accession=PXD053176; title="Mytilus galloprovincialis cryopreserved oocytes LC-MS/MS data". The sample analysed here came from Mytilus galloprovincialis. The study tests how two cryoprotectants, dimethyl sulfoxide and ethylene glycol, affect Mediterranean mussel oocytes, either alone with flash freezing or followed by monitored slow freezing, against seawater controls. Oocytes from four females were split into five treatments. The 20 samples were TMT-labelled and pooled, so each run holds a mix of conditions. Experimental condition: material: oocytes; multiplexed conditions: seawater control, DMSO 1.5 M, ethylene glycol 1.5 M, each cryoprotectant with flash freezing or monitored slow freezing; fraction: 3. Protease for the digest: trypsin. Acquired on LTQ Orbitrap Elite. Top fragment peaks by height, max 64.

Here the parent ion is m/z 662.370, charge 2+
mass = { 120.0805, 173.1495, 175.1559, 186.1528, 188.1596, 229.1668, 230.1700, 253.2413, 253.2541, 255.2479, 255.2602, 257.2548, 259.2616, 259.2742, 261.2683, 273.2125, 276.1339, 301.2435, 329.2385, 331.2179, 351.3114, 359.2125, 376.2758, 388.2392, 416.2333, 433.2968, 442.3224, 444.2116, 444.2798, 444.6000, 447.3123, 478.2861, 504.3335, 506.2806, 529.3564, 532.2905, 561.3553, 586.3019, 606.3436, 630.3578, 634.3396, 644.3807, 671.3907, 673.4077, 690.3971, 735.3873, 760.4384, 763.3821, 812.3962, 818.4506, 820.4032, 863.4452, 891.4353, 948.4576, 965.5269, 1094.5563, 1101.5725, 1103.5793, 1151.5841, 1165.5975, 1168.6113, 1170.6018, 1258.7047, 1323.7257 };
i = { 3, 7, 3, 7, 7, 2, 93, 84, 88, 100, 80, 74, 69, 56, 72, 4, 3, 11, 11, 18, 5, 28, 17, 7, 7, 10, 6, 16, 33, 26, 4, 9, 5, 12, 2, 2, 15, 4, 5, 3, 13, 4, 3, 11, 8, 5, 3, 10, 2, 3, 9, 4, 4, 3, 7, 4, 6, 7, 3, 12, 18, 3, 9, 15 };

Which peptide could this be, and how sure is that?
{"[+229.1629]-EFQEGAGK[+229.1629]": "99%"}

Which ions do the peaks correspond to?
376.2758  y1
433.2968  y2
504.3335  y3
561.3553  y4
690.3971  y5
818.4506  y6
965.5269  y7
359.2125  b1
506.2806  b2
634.3396  b3
763.3821  b4
820.4032  b5
891.4353  b6
948.4576  b7
331.2179  a1
478.2861  a2
606.3436  a3
735.3873  a4
863.4452  a6
1323.7257  p
120.0805  immonium F
230.1700  cleaved tag

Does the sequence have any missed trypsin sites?
No, none.

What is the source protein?
carnitine O-palmitoyltransferase (MGAL_10B002135, A0A8B6HC72), residues 239 to 246.

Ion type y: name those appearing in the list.
y1, y2, y3, y4, y5, y6 and y7.

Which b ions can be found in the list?
b1, b2, b3, b4, b5, b6 and b7.